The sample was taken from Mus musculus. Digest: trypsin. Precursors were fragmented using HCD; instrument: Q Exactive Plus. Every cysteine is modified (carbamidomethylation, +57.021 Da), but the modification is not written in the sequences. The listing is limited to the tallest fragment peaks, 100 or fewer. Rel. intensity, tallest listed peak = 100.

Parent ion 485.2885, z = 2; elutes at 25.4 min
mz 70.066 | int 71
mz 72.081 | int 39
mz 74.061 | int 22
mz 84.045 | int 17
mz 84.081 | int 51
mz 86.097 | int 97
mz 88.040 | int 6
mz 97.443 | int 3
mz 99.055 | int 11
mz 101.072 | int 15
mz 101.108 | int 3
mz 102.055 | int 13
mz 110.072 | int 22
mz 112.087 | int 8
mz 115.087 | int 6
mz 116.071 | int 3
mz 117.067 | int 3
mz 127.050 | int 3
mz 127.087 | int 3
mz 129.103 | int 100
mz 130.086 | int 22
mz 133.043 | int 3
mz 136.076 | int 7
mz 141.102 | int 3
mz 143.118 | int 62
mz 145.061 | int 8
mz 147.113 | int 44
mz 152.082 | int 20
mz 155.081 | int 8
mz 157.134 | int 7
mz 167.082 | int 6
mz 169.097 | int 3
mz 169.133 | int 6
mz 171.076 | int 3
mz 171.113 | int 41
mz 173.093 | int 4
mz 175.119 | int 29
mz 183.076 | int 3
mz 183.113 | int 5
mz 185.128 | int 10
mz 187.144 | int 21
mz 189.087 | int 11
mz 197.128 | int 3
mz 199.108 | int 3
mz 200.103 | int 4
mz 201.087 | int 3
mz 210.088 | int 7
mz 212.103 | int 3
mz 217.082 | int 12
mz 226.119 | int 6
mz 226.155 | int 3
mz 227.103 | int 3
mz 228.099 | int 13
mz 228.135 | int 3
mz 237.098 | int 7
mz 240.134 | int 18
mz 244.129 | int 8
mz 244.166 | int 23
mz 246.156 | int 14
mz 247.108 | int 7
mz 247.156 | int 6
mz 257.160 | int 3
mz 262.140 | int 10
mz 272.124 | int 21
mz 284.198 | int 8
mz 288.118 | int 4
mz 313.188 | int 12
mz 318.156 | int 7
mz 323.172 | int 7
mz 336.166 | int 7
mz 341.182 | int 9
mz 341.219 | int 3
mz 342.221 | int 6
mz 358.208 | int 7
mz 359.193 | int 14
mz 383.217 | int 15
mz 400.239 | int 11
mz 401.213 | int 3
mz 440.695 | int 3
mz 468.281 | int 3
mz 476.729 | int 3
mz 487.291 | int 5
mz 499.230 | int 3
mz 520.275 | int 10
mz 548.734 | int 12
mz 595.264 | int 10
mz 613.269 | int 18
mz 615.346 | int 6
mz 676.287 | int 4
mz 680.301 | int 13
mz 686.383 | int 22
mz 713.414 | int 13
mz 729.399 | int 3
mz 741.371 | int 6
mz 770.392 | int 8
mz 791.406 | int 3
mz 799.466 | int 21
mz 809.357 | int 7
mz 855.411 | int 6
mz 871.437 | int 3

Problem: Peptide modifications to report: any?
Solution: No, nothing to report.

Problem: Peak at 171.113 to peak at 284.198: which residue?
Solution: The distance between the peaks is 113.085, which fits the residue mass of leucine or isoleucine (L/I), 113.084.

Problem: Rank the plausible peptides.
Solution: AVLAQKPDK (99%)

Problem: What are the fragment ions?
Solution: 70.066 immonium P, 72.081 immonium V, 84.045 immonium Q-NH3, 84.081 immonium K-NH3, 86.097 immonium L/I, 88.040 immonium D, 101.072 immonium Q, 101.108 immonium K, 129.103 y1-H2O, 130.086 y1-NH3, 143.118 a2, 147.113 y1, 171.113 b2, 244.129 y2-H2O, 262.140 y2, 284.198 b3, 313.188 internal LAQ, 341.182 y3-H2O, 359.193 y3, 400.239 y7^2, 487.291 y4, 615.346 y5, 686.383 y6, 799.466 y7

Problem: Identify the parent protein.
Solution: Protein piccolo (Pclo, Q9QYX7), residues 981 to 989.